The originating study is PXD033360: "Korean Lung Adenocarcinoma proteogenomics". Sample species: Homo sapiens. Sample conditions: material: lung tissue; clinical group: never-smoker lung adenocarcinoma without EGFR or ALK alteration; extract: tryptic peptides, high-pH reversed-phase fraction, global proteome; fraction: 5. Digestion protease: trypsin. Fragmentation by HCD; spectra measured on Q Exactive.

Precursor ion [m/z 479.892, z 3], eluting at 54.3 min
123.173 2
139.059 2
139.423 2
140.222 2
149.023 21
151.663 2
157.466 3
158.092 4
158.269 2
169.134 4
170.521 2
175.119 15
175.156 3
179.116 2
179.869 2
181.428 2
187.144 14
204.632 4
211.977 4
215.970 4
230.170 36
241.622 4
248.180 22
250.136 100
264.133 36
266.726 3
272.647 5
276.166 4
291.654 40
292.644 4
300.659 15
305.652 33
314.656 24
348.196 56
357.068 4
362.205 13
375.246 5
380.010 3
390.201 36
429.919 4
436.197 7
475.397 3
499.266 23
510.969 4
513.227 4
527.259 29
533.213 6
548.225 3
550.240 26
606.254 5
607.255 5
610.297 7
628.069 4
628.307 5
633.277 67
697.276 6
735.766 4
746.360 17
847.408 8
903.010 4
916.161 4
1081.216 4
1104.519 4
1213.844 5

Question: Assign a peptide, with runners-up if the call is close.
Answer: (+229.16)-C(+57.02)HTIM(+15.99)NC(+57.02)TR (prob. 99%)

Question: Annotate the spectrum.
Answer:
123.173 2 unassigned
139.059 2 unassigned
139.423 2 unassigned
140.222 2 unassigned
149.023 21 unassigned
151.663 2 unassigned
157.466 3 unassigned
158.092 4 y1-NH3
158.269 2 unassigned
169.134 4 unassigned
170.521 2 unassigned
175.119 15 y1
175.156 3 unassigned
179.116 2 unassigned
179.869 2 unassigned
181.428 2 unassigned
187.144 14 unassigned
204.632 4 unassigned
211.977 4 unassigned
215.970 4 unassigned
230.170 36 intact tag
241.622 4 unassigned
248.180 22 unassigned
250.136 100 unassigned
264.133 36 b2++
266.726 3 unassigned
272.647 5 unassigned
276.166 4 y2
291.654 40 unassigned
292.644 4 unassigned
300.659 15 unassigned
305.652 33 b3-H2O++
314.656 24 b3++
348.196 56 unassigned
357.068 4 unassigned
362.205 13 a1
375.246 5 unassigned
380.010 3 unassigned
390.201 36 b1
429.919 4 unassigned
436.197 7 y3
475.397 3 unassigned
499.266 23 a2
510.969 4 unassigned
513.227 4 unassigned
527.259 29 b2
533.213 6 y4-NH3
548.225 3 unassigned
550.240 26 y4
606.254 5 unassigned
607.255 5 unassigned
610.297 7 b3-H2O
628.069 4 unassigned
628.307 5 b3
633.277 67 y5-CH4SO
697.276 6 y5
735.766 4 unassigned
746.360 17 y6-CH4SO
847.408 8 y7-CH4SO
903.010 4 unassigned
916.161 4 unassigned
1081.216 4 unassigned
1104.519 4 unassigned
1213.844 5 unassigned

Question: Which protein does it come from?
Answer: Succinate dehydrogenase [ubiquinone] iron-sulfur subunit, mitochondrial (SDHB, P21912), residues 243 to 251.

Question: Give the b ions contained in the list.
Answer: b1, b2 and b3.

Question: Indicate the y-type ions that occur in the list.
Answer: y1, y2, y3, y4 and y5.

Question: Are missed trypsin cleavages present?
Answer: No missed sites.